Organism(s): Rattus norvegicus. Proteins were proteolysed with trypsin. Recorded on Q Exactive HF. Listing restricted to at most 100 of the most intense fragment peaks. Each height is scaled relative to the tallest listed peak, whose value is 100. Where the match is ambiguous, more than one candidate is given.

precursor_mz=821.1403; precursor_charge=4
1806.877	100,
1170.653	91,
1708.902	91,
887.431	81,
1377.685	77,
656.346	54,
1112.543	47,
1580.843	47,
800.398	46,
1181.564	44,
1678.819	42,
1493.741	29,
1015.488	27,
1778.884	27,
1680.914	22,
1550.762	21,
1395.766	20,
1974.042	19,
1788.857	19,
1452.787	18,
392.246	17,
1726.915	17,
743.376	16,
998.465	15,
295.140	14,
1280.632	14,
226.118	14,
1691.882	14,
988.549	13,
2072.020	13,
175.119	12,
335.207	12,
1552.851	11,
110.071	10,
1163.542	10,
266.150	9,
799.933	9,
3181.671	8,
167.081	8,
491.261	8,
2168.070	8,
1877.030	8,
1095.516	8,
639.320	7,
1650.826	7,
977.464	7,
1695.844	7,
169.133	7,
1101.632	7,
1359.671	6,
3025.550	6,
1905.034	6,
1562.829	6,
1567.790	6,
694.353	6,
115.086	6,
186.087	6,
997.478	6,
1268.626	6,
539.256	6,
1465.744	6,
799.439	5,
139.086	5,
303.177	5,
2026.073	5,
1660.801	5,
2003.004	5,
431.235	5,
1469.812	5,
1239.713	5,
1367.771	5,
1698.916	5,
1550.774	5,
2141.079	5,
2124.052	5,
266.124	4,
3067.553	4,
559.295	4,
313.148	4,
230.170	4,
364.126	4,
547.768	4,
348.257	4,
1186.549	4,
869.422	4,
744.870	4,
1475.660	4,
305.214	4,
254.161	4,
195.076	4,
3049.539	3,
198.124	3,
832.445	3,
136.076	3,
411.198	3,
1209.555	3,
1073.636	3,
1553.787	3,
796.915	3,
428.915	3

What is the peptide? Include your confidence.
[TMTpro]-SPSQQRLS[Phospho]PQGQQPVS[Phospho]PQSGSPQQQR
Estimated confidence: 99%
Lower-ranked matches: none in contention

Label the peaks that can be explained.
175.119 = y1 | 186.087 = int QG | 198.124 = int PQ-CO | 226.118 = int PQ | 295.140 = int PSQ-H2O | 303.177 = y2 | 305.214 = tag ion | 313.148 = int PSQ | 364.126 = int PVS[Phospho] | 392.246 = b1 | 411.198 = int PQGQ | 431.235 = y3 | 539.256 = int PQGQQ | 547.768 = y10-H2O^2+ | 559.295 = y4 | 639.320 = y5-NH3 | 656.346 = y5 | 743.376 = y6 | 800.398 = y7 | 832.445 = b5 | 869.422 = y8-H2O | 887.431 = y8 | 988.549 = b6 | 997.478 = y9-H2O | 998.465 = y9-NH3 | 1015.488 = y9 | 1073.636 = a7 | 1095.516 = y10-NH3 | 1101.632 = b7 | 1112.543 = y10 | 1170.653 = b8-H3PO4 | 1181.564 = y11-H3PO4 | 1268.626 = b8 | 1280.632 = y12-H3PO4 | 1377.685 = y13-H3PO4 | 1395.766 = b10-H3PO4 | 1452.787 = b11-H3PO4 | 1465.744 = a10 | 1475.660 = y13 | 1493.741 = b10 | 1550.762 = b11 | 1580.843 = b12-H3PO4 | 1650.826 = a12 | 1660.801 = b12-H2O | 1678.819 = b12 | 1708.902 = b13-H3PO4 | 1778.884 = a13 | 1788.857 = b13-H2O | 1806.877 = b13 | 1905.034 = b15-H3PO4 | 2003.004 = b15 | 2072.020 = b16-H3PO4

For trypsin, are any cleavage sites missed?
1, on the C-terminal side of R6.

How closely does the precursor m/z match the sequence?
We calculate m/z 821.1401, so the error is +0.3 ppm.

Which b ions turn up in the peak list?
b1, b5, b6, b7, b8, b10, b11, b12, b13 and b15.

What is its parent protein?
Synapsin-3 (Syn3, O70441), residues 454 to 479.